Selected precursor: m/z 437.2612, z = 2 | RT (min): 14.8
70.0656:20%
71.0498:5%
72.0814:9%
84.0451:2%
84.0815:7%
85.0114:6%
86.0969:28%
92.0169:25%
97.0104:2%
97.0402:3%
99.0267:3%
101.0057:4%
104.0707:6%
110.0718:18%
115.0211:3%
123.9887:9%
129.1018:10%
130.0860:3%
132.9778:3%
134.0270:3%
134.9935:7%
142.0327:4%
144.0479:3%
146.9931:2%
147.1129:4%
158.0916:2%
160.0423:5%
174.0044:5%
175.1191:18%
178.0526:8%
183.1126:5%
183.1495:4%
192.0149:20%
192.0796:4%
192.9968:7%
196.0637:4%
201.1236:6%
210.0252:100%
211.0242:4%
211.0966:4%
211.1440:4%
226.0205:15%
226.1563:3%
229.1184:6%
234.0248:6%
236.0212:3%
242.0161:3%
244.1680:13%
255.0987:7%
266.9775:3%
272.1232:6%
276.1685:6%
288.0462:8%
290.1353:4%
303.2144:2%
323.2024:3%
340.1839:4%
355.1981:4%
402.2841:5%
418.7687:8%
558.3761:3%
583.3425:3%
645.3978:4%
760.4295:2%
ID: LDSGVVKR [0.99]
Molecular formula: C37H68N12O12
Precursor error: -0.1 ppm
Share of listed intensity explained: 19%
Backbone bonds with an ion: 6 of 7
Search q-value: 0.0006
Order not shown by the fragments: G4-V5
Assigned peaks:
Imm-L/I: 86.0969
y1+: 175.1191
Imm-V: 72.0814
Imm-K-NH3: 84.0815
a2+: 201.1236
b2+: 229.1184
y3+: 402.2841
y6+: 645.3978
y5+: 558.3761
y6++: 323.2024
y7+: 760.4295
y1-NH3+: 158.0916
y2+: 303.2144

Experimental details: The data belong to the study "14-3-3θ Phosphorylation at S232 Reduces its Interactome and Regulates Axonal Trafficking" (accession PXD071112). In terms of species, the sample is from Mus musculus. Experimental condition: material: cerebral cortex; genotype: 14-3-3θ S232A knock-in; sex: female; time: 3 months of age; extract: anti-14-3-3θ immunoprecipitation. Digested with trypsin. Which instrument and fragmentation? LTQ Orbitrap Velos and HCD.